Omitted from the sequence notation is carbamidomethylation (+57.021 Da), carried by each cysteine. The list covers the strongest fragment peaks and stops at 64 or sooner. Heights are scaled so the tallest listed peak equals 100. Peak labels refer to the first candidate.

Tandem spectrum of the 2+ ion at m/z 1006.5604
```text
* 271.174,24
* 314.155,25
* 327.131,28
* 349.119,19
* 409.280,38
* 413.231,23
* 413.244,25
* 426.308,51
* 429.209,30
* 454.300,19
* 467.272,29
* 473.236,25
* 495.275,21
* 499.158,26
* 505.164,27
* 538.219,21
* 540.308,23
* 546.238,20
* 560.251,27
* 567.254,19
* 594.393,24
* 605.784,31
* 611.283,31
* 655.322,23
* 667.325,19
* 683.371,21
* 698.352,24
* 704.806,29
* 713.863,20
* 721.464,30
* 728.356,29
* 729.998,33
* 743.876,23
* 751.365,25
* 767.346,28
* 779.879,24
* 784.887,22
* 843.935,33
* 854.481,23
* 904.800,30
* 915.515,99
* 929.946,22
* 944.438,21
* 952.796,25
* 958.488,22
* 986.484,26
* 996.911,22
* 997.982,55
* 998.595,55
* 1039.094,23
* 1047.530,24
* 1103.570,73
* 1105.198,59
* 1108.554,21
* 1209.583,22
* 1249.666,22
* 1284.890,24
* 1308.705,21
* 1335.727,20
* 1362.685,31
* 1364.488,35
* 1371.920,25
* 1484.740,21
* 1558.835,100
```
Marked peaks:
426.31 → a5
454.30 → b5
721.46 → b8
1047.53 → y9
1558.84 → y14
Interpretation: VIGLAPGILMEDQTNLLSK (0.60)
Precursor neutral mass: 2011.106 Da

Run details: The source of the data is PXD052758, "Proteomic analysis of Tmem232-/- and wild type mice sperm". Sampled organism(s): Mus musculus. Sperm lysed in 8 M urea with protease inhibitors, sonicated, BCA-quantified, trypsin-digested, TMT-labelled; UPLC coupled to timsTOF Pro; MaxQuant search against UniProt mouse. Sample conditions: material: sperm from caudal epididymis; time: 8 weeks old; multiplexed genotypes: Tmem232 knockout and wild type. Enzymatic digestion was performed using trypsin. Source instrument: timsTOF Pro. Peaks come from MaxQuant's processed lists, in which most multiply charged fragments are given as 1+.